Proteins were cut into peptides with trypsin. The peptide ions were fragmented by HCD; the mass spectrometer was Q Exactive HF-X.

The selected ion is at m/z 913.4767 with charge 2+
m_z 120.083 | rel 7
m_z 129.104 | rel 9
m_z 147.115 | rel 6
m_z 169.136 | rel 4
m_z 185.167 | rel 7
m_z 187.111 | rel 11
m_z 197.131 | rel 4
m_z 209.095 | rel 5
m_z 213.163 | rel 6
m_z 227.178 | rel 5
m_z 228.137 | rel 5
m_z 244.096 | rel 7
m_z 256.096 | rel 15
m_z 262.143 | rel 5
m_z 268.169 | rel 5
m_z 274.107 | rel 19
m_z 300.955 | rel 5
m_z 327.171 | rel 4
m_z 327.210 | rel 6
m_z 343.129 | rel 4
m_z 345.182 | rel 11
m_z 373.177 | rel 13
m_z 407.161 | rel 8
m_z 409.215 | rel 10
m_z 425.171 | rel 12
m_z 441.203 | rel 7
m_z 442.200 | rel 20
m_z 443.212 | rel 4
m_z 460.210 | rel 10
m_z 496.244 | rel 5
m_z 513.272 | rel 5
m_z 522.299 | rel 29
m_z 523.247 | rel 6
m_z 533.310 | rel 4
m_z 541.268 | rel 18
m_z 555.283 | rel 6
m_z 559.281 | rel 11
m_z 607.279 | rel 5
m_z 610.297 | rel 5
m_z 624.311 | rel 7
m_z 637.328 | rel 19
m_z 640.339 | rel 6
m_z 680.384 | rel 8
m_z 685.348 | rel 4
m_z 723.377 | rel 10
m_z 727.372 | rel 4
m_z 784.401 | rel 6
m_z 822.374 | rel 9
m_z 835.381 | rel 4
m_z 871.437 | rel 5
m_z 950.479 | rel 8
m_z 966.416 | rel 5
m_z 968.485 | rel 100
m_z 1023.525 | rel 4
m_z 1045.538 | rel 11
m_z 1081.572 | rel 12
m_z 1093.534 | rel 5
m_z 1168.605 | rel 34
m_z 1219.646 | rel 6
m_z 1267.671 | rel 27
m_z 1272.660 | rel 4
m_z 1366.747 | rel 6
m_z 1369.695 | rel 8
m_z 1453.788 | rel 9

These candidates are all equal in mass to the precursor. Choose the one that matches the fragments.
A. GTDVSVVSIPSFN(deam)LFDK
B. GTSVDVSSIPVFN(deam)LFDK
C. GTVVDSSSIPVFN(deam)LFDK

A, that is, GTDVSVVSIPSFN(deam)LFDK. Matched b and y ions: 16 for A, 11 for B and 8 for C.

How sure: almost certain
Fragment ions: 147.115 y1, 262.143 y2, 409.215 y3, 522.299 y4, 637.328 y5, 784.401 y6, 871.437 y7, 968.485 y8, 1081.572 y9, 1168.605 y10, 1267.671 y11, 1366.747 y12, 1453.788 y13, 274.107 b3, 373.177 b4, 460.210 b5, 559.281 b6, 129.104 y1-H2O, 950.479 y8-H2O, 256.096 b3-H2O, 442.200 b5-H2O, 541.268 b6-H2O, 640.339 b7-H2O, 727.372 b8-H2O, 345.182 a4, 187.111 internal VS, 120.083 imm F